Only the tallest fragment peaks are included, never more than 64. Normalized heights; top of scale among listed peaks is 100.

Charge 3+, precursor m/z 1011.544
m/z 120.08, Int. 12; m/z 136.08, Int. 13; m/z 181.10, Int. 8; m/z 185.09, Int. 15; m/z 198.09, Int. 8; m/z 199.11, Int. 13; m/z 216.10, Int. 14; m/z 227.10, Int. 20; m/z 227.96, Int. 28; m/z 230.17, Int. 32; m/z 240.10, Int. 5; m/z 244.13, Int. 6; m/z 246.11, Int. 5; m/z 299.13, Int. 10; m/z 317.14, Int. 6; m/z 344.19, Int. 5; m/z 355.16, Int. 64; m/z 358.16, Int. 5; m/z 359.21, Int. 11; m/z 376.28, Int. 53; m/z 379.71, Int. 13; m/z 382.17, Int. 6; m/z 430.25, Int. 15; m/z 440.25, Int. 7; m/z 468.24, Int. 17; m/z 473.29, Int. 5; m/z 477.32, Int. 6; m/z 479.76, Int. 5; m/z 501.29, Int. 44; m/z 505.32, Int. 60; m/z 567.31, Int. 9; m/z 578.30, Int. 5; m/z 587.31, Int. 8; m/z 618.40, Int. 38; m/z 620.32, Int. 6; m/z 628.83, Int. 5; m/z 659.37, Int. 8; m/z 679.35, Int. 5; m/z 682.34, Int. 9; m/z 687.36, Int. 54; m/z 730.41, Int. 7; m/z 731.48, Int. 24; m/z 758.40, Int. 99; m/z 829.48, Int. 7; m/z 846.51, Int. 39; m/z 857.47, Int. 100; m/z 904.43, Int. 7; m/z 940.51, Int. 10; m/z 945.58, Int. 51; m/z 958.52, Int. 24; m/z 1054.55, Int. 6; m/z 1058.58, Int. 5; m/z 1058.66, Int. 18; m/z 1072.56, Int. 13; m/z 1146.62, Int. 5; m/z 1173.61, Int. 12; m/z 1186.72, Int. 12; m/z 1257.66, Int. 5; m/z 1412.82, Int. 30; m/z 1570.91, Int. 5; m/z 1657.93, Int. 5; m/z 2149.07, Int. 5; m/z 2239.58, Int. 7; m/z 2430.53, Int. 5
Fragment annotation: {"181.10": "int TP-H2O", "198.09": "int TN-H2O", "199.11": "int TP", "216.10": "int TN", "227.10": "int PE", "230.17": "whole tag", "246.11": "int TSG", "299.13": "int TNT-H2O", "317.14": "int TNT", "355.16": "int PEQ", "359.21": "b1", "376.28": "y1", "430.25": "b2", "468.24": "int PEQI", "473.29": "y6++", "501.29": "b3", "505.32": "y2", "567.31": "int PEQIV", "618.40": "y3", "659.37": "a4", "682.34": "int PEQIVD", "687.36": "b4", "730.41": "a5", "731.48": "y4", "758.40": "b5", "829.48": "a6", "846.51": "y5", "857.47": "b6", "940.51": "b7-H2O", "945.58": "y6", "958.52": "b7", "1054.55": "b8-H2O", "1058.66": "y7", "1072.56": "b8", "1173.61": "b9", "1186.72": "y8", "1412.82": "y10", "1657.93": "y13"}
Best hit: [+229.1629]-EAAWAVTNTTTSGTPEQIVDLIEK[+229.1629] (confidence 99%)
Modified residues: a TMT 6/10/11-plex tag on the N-terminus and a TMT 6/10/11-plex tag on K24
Chemical formula: C128[13C]8H220N30[15N]2O45
Theoretical neutral mass: 3031.6119 Da
Explained intensity: 83%
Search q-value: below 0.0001
Protein match: Importin subunit alpha (Pen, P52295)
Species: Drosophila melanogaster
Observed mass: 3031.610 Da
Residues the ladder does not order: S12-T14, P15-E16

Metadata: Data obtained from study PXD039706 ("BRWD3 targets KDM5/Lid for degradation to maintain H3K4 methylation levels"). Sample: Drosophila melanogaster. Experimental condition: material: embryos; time: 18-24 h after egg laying; extract: anti-HA immunoprecipitation; mixed conditions: BRWD3-HA IP and Oregon-R control IP, 3 replicates each. The enzyme used for digestion was trypsin. Recorded with HCD fragmentation (instrument: Orbitrap Fusion).